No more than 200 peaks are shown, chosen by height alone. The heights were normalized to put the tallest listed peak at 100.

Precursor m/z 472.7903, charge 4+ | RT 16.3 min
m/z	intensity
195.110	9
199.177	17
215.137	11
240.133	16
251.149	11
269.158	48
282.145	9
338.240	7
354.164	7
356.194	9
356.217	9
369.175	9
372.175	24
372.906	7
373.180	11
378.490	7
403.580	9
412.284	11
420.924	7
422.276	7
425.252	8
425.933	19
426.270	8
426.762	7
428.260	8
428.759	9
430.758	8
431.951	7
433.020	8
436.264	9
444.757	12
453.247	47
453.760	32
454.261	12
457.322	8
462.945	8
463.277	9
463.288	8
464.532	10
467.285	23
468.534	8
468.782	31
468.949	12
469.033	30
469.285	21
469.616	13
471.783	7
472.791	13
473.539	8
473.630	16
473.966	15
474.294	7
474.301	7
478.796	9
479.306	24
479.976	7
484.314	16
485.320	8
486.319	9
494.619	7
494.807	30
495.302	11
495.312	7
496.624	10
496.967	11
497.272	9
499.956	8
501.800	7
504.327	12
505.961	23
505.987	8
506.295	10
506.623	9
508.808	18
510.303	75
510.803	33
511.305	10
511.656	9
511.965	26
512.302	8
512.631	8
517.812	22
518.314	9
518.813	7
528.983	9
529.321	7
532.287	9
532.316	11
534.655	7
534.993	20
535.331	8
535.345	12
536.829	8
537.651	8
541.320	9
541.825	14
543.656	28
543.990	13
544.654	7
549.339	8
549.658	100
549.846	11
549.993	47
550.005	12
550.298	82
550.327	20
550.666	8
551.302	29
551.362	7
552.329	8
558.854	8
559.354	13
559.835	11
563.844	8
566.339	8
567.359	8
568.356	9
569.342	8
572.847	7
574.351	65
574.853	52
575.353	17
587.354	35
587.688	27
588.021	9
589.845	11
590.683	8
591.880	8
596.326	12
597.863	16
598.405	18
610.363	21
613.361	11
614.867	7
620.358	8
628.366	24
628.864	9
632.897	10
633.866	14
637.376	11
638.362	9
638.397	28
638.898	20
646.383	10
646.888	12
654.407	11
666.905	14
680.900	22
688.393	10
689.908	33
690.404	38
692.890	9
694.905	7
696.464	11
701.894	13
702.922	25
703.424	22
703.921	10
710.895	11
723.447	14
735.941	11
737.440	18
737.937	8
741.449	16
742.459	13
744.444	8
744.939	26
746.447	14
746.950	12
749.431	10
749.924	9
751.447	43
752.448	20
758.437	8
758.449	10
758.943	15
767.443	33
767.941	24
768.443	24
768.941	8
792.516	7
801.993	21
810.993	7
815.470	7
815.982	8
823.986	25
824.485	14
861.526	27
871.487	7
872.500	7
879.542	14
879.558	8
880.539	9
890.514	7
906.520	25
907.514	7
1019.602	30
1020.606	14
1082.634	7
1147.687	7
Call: KILEEKKLSRLPPSHL
Reliability: 0.99
Modifications: none
Formula: C86H150N24O23
Calculated mass: 1887.1306 Da
Precursor error: +0.8 ppm
From protein: D-amino-acid oxidase (Dao, P18894)
Residues: 330-345
Taxon: Mus musculus
Explained peaks: 269.16 y2 +HL | 356.19 y3 +S | 453.25 y4 +P | 550.30 y5 +P | 906.52 y8 +SRL | 453.76 y8^2 | 1019.60 y9 +L | 510.30 y9^2 | 1147.69 y10 +K | 574.35 y10^2 | 638.40 y11^2 +K | 425.93 y11^3 | 702.92 y12^2 +E | 468.95 y12^3 | 767.44 y13^2 +E | 511.97 y13^3 | 823.99 y14^2 +L | 549.66 y14^3 | 587.35 y15^3 +I | 484.31 b4 | 613.36 b5 +E | 741.45 b6 +K | 479.31 b12^3 | 511.66 b13^3 +P | 251.15 y2-H2O | 532.29 y5-H2O | 444.76 y8-H2O^2 | 758.44 y13-H2O^2 | 815.47 y14-NH3^2 | 338.24 b3-NH3 | 467.29 b4-NH3 | 596.33 b5-NH3 | 723.45 b6-H2O | 426.76 b7-NH3^2 | 801.99 b14-NH3^2 | 468.53 prec-NH3^4 | 472.79 prec^4 | 282.15 int(PPS) | 354.16 int(LEE-H2O) | 356.22 int(ILE) | 372.18 int(LEE) | 485.32 int(KLSR) | 373.18 int(LEE)+i | 426.27 y11^3+i | 454.26 y8^2+i | 510.80 y9^2+i | 511.31 y9^2+2i | 512.30 y13^3+i | 549.99 y14^3+i | 550.33 y14^3+2i | 550.67 y14^3+3i | 551.30 y5+i | 574.85 y10^2+i | 575.35 y10^2+2i | 587.69 y15^3+i | 588.02 y15^3+2i | 638.90 y11^2+i | 703.42 y12^2+i | 703.92 y12^2+2i | 742.46 b6+i | 758.94 y13-H2O^2+i | 767.94 y13^2+i | 768.44 y13^2+2i | 768.94 y13^2+3i | 824.49 y14^2+i | 1020.61 y9+i

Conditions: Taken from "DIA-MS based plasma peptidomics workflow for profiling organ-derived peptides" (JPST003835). The biological material was derived from Mus musculus. Sample conditions: material: kidney; extract: endogenous peptide extract. The peptides under study were measured in the absence of a protease digestion step. These spectra were measured on timsTOF HT.